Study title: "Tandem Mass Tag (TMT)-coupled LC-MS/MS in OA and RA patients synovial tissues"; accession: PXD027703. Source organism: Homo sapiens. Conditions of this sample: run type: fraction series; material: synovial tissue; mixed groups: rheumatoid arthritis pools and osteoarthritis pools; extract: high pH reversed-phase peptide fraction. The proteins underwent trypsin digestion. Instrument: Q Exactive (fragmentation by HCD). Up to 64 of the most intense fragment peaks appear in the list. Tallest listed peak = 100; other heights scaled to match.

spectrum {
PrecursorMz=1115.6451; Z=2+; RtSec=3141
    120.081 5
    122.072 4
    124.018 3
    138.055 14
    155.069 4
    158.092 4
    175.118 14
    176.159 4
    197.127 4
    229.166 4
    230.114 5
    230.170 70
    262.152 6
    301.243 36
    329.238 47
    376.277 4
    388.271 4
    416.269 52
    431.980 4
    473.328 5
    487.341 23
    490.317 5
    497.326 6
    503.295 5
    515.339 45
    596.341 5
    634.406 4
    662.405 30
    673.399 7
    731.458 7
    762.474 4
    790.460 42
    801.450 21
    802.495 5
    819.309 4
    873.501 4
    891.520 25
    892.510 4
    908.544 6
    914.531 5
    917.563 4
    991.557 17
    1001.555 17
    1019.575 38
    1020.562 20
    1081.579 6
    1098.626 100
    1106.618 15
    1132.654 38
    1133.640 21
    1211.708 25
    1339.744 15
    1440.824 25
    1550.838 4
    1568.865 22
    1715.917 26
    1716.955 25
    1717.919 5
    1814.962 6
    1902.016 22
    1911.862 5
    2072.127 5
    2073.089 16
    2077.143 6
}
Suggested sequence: [TMT6plex]-VSVFQTQLPSLGAGLLQSR
Assignment confidence: near certain
Could also be: nothing close
Modifications: a TMT 6/10/11-plex tag on the N-terminus
Theoretical neutral mass: 2229.2684 Da
Bonds covered: 15 of 18
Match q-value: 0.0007
Protein: Protein transport protein Sec24B (SEC24B, O95487)
Location: 808-826
Organism: Homo sapiens
Residues whose order the peaks leave open: G12-A13, G14-L15, L16-Q17
Ions assigned: 120.08 [Imm-F]; 158.09 [y1-NH3]; 175.12 [y1]; 230.11 [internal QT]; 230.17 [cleaved tag]; 262.15 [y2]; 301.24 [a1]; 329.24 [b1]; 388.27 [a2]; 416.27 [b2]; 487.34 [a3]; 497.33 [b3-H2O]; 503.30 [y4]; 515.34 [b3]; 662.41 [b4]; 673.40 [y6]; 762.47 [a5]; 790.46 [b5]; 801.45 [y8]; 873.50 [b6-H2O]; 891.52 [b6]; 914.53 [y9]; 1001.56 [y10]; 1019.58 [b7]; 1081.58 [y11-NH3]; 1098.63 [y11]; 1106.62 [precursor-H2O++]; 1132.65 [b8]; 1211.71 [y12]; 1339.74 [y13]; 1440.82 [y14]; 1550.84 [y15-H2O]; 1568.87 [y15]; 1715.92 [y16]; 1902.02 [y18]